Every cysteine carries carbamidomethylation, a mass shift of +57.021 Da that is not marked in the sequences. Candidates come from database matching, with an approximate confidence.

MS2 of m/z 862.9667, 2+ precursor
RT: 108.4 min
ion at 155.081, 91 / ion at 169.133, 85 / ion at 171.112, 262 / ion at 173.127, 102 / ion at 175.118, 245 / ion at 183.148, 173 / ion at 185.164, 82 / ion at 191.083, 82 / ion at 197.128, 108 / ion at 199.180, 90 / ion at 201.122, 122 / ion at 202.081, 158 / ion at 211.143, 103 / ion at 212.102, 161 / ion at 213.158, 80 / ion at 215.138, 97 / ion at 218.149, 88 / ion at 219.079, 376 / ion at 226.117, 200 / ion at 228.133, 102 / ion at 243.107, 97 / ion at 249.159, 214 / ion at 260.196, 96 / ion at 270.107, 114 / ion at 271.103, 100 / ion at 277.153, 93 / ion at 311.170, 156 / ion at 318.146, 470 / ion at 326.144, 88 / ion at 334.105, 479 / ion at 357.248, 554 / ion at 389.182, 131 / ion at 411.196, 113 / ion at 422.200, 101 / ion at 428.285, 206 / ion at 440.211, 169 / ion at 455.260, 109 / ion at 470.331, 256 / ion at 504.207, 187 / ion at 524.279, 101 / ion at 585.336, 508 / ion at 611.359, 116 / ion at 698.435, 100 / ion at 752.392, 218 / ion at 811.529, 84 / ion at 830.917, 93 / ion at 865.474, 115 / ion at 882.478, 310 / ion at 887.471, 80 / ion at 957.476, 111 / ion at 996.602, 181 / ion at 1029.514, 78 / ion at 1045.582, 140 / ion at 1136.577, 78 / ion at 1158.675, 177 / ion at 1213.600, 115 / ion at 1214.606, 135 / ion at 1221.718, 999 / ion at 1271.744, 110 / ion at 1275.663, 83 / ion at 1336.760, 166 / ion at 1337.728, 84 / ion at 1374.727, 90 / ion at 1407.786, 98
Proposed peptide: GLM[Oxidation]ADPQGQIIDLPIK
Est. probability: 99%
Alternative assignments: -
Mods: oxidation on M3
Chemical formula: C76H129N19O24S
Share of listed intensity explained: 42%
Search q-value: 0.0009
Stretches of unproven order: G1-L2, P6-Q7, G8-Q9, I11-D12, I15-K16
What each peak is: y2 = 260.196, y3 = 357.248, y4 = 470.331, y6 = 698.435, y7 = 811.529, y9 = 996.602, y11 = 1221.718, y11++ = 611.359, y12 = 1336.760, y13 = 1407.786, b2 = 171.112, b3 = 318.146, b4 = 389.182, b5 = 504.207, b5-CH4SO = 440.211, M[Oxidation]AD internal = 334.105, PQGQ internal = 411.196, PQGQI internal = 524.279

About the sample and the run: Digestion: trypsin. The peptides were measured on Q Exactive.